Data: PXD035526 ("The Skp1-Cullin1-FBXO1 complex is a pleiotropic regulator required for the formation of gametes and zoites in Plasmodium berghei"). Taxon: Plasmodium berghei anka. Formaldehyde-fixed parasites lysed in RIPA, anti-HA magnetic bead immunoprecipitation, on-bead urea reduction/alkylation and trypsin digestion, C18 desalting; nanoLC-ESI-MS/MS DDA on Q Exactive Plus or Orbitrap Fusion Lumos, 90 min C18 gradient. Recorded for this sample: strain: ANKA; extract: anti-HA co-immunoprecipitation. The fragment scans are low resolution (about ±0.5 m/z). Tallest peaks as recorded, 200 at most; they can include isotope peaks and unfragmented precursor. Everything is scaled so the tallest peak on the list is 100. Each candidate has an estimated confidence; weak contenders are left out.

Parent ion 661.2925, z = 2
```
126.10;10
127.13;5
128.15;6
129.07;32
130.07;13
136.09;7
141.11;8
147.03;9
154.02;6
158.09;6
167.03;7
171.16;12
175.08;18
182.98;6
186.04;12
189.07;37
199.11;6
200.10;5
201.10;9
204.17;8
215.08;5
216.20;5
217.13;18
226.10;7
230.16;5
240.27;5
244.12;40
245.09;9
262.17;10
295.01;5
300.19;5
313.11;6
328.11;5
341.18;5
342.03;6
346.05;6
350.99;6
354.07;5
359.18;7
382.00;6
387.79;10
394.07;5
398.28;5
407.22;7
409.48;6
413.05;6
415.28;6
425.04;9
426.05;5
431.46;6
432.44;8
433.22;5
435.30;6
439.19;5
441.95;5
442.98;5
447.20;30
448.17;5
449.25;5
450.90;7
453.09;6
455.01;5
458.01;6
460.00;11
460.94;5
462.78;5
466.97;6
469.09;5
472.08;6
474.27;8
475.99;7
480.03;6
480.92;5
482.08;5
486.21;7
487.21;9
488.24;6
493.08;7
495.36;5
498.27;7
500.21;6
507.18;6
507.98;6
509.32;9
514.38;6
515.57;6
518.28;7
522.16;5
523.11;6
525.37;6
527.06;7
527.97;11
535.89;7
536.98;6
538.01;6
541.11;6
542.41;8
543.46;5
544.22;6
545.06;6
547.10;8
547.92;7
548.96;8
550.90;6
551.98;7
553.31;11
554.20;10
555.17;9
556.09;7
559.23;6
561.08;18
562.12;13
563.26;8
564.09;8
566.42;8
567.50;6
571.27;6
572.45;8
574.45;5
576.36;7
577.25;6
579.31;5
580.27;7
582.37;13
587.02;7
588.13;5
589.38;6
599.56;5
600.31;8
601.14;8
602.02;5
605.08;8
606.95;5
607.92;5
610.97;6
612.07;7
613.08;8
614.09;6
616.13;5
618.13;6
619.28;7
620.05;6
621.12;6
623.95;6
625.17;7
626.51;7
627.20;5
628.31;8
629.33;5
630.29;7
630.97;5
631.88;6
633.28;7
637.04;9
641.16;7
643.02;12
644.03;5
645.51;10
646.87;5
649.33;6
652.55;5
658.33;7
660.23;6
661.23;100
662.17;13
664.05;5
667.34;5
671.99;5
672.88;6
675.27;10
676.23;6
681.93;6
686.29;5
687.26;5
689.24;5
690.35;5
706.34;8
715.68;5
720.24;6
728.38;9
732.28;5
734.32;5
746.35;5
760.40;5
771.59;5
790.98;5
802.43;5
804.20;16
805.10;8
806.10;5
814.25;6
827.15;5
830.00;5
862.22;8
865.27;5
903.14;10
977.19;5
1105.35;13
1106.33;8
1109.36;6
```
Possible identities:
1. SEN[Deamidated]SVENTTDPK (confident)
Modifications: deamidation on N3; Elemental formula: C52H84N14O26; Calculated monoisotopic mass: 1320.5681 Da; Error: +1.8 ppm; Precursor neutral mass: 1320.570 Da
Annotated peaks:
m/z 129.07: y1-H2O
m/z 147.03: y1
m/z 189.07: a2
m/z 217.13: b2
m/z 244.12: y2
m/z 359.18: y3
m/z 460.00: y4
m/z 561.08: y5
m/z 675.27: y6
m/z 804.20: y7
m/z 805.10: y7 isotope
m/z 862.22: b8
m/z 1105.35: y10
m/z 1106.33: y10 isotope